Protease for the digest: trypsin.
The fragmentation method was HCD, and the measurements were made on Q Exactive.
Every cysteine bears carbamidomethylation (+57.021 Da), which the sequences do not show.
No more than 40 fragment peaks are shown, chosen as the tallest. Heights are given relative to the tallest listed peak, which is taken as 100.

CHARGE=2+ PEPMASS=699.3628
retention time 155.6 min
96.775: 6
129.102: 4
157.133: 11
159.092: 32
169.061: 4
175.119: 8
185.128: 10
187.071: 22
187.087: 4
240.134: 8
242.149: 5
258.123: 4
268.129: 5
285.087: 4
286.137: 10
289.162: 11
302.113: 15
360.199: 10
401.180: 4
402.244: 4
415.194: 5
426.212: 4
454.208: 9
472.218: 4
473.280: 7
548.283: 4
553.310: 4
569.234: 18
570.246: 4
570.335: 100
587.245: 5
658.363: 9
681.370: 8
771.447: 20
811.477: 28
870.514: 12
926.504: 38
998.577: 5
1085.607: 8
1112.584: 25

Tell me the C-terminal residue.
R = arginine.

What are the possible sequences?
EGVWDLQPAINR (99%)

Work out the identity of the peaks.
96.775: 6 ?
129.102: 4 ?
157.133: 11 ?
159.092: 32 immonium W
169.061: 4 b2-H2O
175.119: 8 y1
185.128: 10 ?
187.071: 22 b2
187.087: 4 ?
240.134: 8 ?
242.149: 5 internal LQ
258.123: 4 ?
268.129: 5 b3-H2O
285.087: 4 ?
286.137: 10 b3
289.162: 11 y2
302.113: 15 internal WD
360.199: 10 ?
401.180: 4 internal VWD
402.244: 4 y3
415.194: 5 internal WDL
426.212: 4 ?
454.208: 9 b4-H2O
472.218: 4 b4
473.280: 7 y4
548.283: 4 y9-NH3^2+
553.310: 4 y5-NH3
569.234: 18 b5-H2O
570.246: 4 ?
570.335: 100 y5
587.245: 5 b5
658.363: 9 ?
681.370: 8 y6-NH3
771.447: 20 ?
811.477: 28 y7
870.514: 12 ?
926.504: 38 y8
998.577: 5 ?
1085.607: 8 ?
1112.584: 25 y9
Probably mixed in: ALESQVLNAIGQR, 2+, precursor 699.89. Ions: b2 185.128; y3 360.199; y6 658.363; y7 771.447; y8 870.514; y9 998.577; y10 1085.607